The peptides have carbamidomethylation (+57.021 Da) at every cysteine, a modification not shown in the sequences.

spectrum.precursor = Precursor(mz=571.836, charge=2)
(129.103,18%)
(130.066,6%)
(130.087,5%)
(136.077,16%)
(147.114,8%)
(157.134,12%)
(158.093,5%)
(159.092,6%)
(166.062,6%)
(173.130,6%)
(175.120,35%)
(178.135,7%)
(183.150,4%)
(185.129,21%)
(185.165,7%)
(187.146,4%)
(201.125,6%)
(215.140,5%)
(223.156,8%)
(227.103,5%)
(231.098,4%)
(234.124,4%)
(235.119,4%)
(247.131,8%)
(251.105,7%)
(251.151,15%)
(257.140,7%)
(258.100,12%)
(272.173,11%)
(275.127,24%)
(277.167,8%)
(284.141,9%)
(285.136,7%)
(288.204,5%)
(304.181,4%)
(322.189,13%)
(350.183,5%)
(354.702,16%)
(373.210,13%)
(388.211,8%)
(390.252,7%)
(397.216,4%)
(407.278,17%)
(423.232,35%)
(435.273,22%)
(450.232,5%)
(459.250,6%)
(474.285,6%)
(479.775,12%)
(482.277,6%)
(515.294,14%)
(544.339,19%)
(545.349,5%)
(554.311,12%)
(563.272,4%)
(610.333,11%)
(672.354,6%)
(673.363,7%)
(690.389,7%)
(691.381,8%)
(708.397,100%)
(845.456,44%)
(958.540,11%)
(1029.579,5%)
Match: IAIHHPWIR - 98%
Elemental formula: C55H83N17O10; Matched intensity: 62%; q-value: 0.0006; Protein: Alpha-crystallin B chain (CRYAB, P02511); Measured neutral mass: 1141.657 Da; Peptide ends: one end was not made by the enzyme
What each peak is:
ion	m/z
y_5	708.397
y_6	845.456
y_6(2+)	423.232
y_1	175.120
internal-HH	275.127
b_4	435.273
b_2	185.129
a_4	407.278
y_5(2+)	354.702
internal-IH	251.151
y_8(2+)	515.294
internal-AIH	322.189
a_2	157.134
y_7(2+)	479.775
y_7	958.540
internal-PW	284.141
internal-HH-CO	247.131
internal-IH-CO	223.156
internal-IHH	388.211
immonium W	159.092
internal-AIHH	459.250
y_3	474.285
y_1-NH3	158.093
y_8	1029.579
y_2	288.204
internal-HP	235.119

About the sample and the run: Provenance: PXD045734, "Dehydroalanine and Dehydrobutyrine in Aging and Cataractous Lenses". The sample was obtained from Homo sapiens. Conditions of this sample: material: lens fiber cells; extract: urea-insoluble fraction; lens region: inner nucleus. The peptides result from digestion with trypsin. Instrument: Q Exactive (fragmentation by HCD).